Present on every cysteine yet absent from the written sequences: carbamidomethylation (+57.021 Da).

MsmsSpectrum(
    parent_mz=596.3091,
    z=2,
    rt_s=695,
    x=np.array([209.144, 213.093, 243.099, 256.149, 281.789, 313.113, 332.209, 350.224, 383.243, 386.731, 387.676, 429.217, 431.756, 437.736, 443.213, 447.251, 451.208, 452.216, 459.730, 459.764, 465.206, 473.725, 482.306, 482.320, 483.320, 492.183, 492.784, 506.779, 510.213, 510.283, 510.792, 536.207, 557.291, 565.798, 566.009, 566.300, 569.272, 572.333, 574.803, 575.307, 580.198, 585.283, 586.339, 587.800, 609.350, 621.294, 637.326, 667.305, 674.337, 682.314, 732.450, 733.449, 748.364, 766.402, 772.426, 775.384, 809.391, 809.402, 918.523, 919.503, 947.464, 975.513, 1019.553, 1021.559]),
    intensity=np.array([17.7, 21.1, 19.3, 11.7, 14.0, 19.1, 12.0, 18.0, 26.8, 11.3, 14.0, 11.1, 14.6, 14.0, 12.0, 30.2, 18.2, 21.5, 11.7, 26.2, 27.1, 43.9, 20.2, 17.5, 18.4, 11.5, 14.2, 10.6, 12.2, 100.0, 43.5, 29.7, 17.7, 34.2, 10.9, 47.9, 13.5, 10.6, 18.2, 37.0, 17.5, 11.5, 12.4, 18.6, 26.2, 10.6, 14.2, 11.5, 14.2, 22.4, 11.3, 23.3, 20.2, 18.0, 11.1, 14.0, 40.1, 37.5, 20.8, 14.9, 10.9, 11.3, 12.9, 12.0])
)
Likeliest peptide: [Carbamyl]-ETGEHLVHVK
Conf.: favoured
Close rivals: n/a
Measured neutral mass: 1190.604 Da
Assigned peaks: 313.113 (b3-H2O), 350.224 (internal-HLV), 383.243 (y3), 459.764 (y8++), 473.725 (b8++), 482.306 (y4), 510.283 (y9++), 587.800 (precursor-NH3++), 732.450 (y6), 809.391 (b7), 918.523 (y8), 1019.553 (y9)

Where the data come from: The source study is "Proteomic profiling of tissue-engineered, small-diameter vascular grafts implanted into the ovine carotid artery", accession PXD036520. Source organism: Ovis aries. Protein cleavage by trypsin. The data come from timsTOF Pro.